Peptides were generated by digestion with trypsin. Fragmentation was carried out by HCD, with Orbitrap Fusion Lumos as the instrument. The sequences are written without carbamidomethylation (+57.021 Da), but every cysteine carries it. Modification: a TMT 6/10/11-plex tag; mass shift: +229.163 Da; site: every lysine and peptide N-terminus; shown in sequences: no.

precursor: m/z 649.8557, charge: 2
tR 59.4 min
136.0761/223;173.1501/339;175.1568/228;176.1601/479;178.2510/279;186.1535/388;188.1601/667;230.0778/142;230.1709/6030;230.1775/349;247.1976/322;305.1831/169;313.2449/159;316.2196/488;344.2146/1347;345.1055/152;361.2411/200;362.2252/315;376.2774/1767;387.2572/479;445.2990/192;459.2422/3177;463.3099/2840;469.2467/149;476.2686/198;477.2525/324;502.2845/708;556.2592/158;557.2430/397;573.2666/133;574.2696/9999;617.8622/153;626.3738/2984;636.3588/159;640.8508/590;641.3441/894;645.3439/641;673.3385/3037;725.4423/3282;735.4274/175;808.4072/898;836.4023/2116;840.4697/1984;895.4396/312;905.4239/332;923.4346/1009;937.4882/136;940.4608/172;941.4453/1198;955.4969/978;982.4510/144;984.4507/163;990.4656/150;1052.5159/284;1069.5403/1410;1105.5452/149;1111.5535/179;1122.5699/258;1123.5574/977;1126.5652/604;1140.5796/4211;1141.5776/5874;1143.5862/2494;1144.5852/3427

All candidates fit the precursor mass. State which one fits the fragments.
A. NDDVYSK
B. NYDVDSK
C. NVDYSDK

A = NDDVYSK.

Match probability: 0.99
Fragment matches:
Imm-Y	136.08
whole tag	230.17
a1	316.22
b1	344.21
y1	376.28
y2-H2O	445.30
b2	459.24
y2	463.31
y6-H2O++	469.25
b3-H2O	556.26
b3-NH3	557.24
b3	574.27
y3	626.37
p-H2O++	640.85
p-NH3++	641.34
a4	645.34
b4	673.34
y4	725.44
a5	808.41
b5	836.40
y5	840.47
a6	895.44
b6-H2O	905.42
b6	923.43
y6-H2O	937.49
y6	955.50